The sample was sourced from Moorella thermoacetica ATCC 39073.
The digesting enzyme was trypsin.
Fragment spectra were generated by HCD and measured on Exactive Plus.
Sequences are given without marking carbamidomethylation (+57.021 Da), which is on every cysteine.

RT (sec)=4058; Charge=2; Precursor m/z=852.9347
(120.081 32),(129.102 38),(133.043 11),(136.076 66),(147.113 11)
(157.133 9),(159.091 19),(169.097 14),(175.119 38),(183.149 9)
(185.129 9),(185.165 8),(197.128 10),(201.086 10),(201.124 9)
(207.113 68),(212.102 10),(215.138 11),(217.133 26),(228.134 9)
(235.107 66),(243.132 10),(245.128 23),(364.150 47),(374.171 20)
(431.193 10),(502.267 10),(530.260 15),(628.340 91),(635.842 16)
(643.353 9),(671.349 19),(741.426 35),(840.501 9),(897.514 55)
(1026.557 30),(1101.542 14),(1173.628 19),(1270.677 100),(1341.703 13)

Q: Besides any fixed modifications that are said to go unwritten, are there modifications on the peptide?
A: No, nothing to report.

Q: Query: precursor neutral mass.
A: Subtract 1.00728 from the m/z and multiply the result by 2: 1703.855 Da.

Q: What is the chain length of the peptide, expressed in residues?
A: A total of 15 residues.

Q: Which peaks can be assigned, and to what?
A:
120.081	immonium F
136.076	immonium Y
169.097	internal AP
175.119	y1
201.086	internal EA
207.113	a2
212.102	internal PN
215.138	internal LE-CO
217.133	internal PF-CO
228.134	internal NL
235.107	b2
243.132	internal LE
245.128	internal PF
364.150	b3
374.171	internal PFE
431.193	internal PFEG
530.260	internal PFEGV
628.340	y5
635.842	y11++
741.426	y6
897.514	y8
1026.557	y9
1173.628	y10
1270.677	y11
1341.703	y12

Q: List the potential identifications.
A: AYEAPFEGVIPNLER
Conf.: secure

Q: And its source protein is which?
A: UvrABC system protein A (uvrA, Q2RLU9), residues 368 to 382; number of other genes with the same peptide: 1.

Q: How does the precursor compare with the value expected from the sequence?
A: m/z (calc) = 852.9332; error = +1.7 ppm.